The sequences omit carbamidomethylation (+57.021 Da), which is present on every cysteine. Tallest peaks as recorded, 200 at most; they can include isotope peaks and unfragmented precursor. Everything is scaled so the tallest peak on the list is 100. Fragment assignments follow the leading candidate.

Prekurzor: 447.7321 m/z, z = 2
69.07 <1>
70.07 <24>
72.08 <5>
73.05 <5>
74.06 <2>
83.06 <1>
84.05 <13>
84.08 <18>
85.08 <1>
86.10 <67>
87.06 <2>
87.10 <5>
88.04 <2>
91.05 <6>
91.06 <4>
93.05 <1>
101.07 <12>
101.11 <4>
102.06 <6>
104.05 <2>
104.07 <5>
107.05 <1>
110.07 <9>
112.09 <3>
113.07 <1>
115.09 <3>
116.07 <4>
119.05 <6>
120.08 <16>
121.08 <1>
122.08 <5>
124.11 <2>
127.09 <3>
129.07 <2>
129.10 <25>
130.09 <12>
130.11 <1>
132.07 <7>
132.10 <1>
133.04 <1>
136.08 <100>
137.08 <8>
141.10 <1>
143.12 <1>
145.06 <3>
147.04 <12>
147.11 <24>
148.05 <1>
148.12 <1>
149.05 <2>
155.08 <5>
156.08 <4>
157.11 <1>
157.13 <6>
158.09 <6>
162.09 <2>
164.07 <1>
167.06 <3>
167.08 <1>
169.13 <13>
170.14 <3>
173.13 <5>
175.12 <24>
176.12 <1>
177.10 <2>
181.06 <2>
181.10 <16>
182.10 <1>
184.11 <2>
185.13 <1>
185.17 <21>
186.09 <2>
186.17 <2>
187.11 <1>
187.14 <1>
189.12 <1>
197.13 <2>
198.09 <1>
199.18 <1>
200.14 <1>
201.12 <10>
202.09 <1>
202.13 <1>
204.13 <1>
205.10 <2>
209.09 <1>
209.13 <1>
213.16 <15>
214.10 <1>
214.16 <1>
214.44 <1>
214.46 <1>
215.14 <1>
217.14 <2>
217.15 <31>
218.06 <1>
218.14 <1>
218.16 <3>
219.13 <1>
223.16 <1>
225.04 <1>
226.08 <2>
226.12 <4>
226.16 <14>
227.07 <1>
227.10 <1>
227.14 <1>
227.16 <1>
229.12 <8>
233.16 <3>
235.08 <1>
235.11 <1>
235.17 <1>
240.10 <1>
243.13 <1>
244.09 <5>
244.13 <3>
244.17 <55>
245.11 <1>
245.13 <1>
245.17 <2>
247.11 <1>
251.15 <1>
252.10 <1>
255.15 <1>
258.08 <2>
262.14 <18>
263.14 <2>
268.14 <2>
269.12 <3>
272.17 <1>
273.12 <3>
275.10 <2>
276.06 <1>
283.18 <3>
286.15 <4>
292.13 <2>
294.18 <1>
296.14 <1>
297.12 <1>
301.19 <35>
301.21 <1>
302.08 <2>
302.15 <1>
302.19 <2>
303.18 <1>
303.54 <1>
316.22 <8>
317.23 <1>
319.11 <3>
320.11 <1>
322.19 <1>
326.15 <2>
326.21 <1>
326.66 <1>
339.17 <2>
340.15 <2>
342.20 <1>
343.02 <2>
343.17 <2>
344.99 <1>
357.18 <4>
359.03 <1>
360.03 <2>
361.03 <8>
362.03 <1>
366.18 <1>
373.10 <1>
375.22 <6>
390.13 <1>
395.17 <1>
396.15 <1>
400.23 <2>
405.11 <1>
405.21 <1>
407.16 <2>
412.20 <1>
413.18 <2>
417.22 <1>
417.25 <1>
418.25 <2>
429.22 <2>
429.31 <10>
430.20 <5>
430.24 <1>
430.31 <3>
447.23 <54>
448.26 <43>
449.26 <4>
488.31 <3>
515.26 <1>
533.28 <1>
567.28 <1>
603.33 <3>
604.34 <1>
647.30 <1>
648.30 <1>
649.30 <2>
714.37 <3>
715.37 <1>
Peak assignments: 147.11 y1, 262.14 y2, 375.22 y3, 488.31 y4, 603.33 y5, 292.13 b2, 407.16 b3, 129.10 y1-H2O, 130.09 y1-NH3, 244.13 y2-H2O, 245.11 y2-NH3, 714.37 y6-NH3, 275.10 b2-NH3, 390.13 b3-NH3, 342.20 int(DLL), 357.18 int(QDL), 84.05 immonium Q-NH3, 84.08 immonium K-NH3, 86.10 immonium L/I, 88.04 immonium D, 101.07 immonium Q, 101.11 immonium K, 136.08 immonium Y, 85.08 immonium K-NH3 isotope, 87.10 immonium L/I isotope, 130.11 y1-H2O isotope, 137.08 immonium Y isotope, 148.12 y1 isotope, 263.14 y2 isotope, 604.34 y5 isotope, 715.37 y6-NH3 isotope
Proposed peptide: YQDLLDK
Match confidence: almost certain
Formula: C40H63N9O14 | Calculated monoisotopic mass: 893.4494 Da | Precursor error: +0.2 ppm | Bonds covered: 5 of 6 | Neutral mass: 893.450 Da

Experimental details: Taxonomy: Staphylococcus aureus. Recorded for this sample: strain: SA191REV (sequence type 239); material: cells; medium: LB. Proteolysis was carried out with trypsin. MS/MS acquired on Q Exactive HF.